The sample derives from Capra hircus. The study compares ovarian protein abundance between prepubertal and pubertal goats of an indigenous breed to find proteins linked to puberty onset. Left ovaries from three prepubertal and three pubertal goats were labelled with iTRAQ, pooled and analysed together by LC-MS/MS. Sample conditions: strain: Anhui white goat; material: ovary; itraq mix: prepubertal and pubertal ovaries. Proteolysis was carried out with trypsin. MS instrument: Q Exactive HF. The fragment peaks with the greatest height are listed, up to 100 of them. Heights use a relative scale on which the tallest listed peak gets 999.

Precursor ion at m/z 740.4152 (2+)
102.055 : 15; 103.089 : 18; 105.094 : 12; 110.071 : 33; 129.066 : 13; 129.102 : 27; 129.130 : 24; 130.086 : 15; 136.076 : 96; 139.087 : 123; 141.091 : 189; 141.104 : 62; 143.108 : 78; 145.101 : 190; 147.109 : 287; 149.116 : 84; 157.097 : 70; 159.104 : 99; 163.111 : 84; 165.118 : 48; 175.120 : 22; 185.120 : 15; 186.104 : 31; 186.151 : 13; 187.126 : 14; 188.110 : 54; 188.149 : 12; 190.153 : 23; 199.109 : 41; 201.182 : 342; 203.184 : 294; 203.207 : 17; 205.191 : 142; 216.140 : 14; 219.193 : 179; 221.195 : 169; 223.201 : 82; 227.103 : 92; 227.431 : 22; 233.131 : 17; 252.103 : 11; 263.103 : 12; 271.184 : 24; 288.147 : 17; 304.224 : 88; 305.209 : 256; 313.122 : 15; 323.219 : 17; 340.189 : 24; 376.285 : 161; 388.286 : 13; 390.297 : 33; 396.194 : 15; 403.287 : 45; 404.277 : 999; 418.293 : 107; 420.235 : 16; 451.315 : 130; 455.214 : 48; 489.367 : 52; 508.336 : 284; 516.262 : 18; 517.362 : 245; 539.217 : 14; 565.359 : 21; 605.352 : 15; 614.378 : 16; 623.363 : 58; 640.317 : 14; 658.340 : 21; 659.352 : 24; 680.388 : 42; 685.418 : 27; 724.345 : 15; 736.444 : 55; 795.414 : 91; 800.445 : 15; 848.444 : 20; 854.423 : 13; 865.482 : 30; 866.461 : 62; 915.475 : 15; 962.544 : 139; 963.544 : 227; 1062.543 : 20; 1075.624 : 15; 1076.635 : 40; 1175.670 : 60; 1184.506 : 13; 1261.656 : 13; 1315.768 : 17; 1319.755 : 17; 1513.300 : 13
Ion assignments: {"451.315": "y1+ +K[+304.2054]", "614.378": "y2+ +Y", "685.418": "y3+ +A", "800.445": "y4+ +D", "915.475": "y5+ +D", "1062.543": "y6+ +F", "418.293": "b1+ +[+304.2054]-I", "565.359": "b2+ +F", "680.388": "b3+ +D", "795.414": "b4+ +D", "866.461": "b5+ +A", "848.444": "b5-H2O+", "390.297": "a1+", "136.076": "imm(Y)", "305.209": "tag ion"}
Likeliest peptide: [+304.2054]-IFDDAYK[+304.2054]
Estimated confidence: 90%
Close rivals: none found
PTMs: an iTRAQ 8-plex tag on the N-terminus and an iTRAQ 8-plex tag on K7; Formula: C55[13C]14H106N14[15N]2O19; Precursor mass error: -4.9 ppm; Intensity explained: 14%; Bonds covered: 6 of 6; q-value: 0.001; Measured neutral mass: 1478.816 Da; Order taken from the database: none